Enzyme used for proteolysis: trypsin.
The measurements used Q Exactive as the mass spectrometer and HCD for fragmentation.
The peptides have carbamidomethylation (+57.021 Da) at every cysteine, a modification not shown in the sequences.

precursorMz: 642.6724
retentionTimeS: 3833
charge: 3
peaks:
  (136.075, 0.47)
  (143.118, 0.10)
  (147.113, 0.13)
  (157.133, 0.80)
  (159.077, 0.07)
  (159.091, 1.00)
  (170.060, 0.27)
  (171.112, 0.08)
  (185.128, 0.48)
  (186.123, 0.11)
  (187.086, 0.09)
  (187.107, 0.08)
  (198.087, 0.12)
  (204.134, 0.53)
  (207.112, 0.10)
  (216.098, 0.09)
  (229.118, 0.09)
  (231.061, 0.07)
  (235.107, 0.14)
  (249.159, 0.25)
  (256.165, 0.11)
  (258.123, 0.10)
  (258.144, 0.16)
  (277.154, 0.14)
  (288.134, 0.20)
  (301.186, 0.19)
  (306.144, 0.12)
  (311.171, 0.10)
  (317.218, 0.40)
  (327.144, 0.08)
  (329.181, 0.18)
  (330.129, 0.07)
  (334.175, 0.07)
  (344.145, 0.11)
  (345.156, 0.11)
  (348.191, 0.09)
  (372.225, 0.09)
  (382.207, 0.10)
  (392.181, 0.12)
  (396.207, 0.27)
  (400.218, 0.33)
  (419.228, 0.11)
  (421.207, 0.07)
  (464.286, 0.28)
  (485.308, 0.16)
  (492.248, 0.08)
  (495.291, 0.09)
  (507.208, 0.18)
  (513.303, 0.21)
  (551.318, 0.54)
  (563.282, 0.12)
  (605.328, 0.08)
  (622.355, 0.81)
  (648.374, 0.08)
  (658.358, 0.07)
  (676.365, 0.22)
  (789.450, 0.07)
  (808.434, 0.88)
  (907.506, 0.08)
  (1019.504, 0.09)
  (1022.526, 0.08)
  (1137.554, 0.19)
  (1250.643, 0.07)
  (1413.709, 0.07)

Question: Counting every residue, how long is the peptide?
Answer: 18 residues long.

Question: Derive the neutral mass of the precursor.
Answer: Taking the proton mass 1.00728 off the m/z and then multiplying by 3 gives 1924.995 Da.

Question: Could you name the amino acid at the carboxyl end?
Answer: Residue: lysine (K).

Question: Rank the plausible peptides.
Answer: AIASGIYLDDVWASFLGK
Confidence: almost certain, 99%

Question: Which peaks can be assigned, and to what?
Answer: 147.113 y1; 204.134 y2; 317.218 y3; 464.286 y4; 551.318 y5; 622.355 y6; 808.434 y7; 907.506 y8; 1022.526 y9; 1137.554 y10; 1250.643 y11; 1413.709 y12; 185.128 b2; 256.165 b3; 400.218 b5; 513.303 b6; 676.365 b7; 789.450 b8; 1019.504 b10; 186.123 y2-H2O; 187.107 y2-NH3; 605.328 y6-NH3; 396.207 y7-NH3++; 382.207 b5-H2O; 495.291 b6-H2O; 658.358 b7-H2O; 157.133 a2; 372.225 a5; 485.308 a6; 648.374 a7; 143.118 internal GI-CO; 159.077 internal AS; 171.112 internal GI; 198.087 internal ASG-H2O; 207.112 internal SF-CO; 216.098 internal ASG; 229.118 internal LD; 231.061 internal DD; 235.107 internal SF; 249.159 internal IY-CO; 258.123 internal WA; 258.144 internal SGI; 277.154 internal IY; 288.134 internal ASF-H2O; 306.144 internal ASF; 327.144 internal WAS-H2O; 329.181 internal IASG; 330.129 internal DDV; 334.175 internal GIY; 344.145 internal LDD; 345.156 internal WAS; 348.191 internal SFL; 392.181 internal YLD; 419.228 internal ASFL; 421.207 internal SGIY; 507.208 internal YLDD; 136.075 imm Y; 159.091 imm W

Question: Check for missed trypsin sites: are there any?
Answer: No missed sites.

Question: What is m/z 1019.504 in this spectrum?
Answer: The identity of the m/z 1019.504 peak is b10: the first 10 residues (AIASGIYLDD), charge 1+.

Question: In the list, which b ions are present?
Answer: b2, b3, b5, b6, b7, b8 and b10.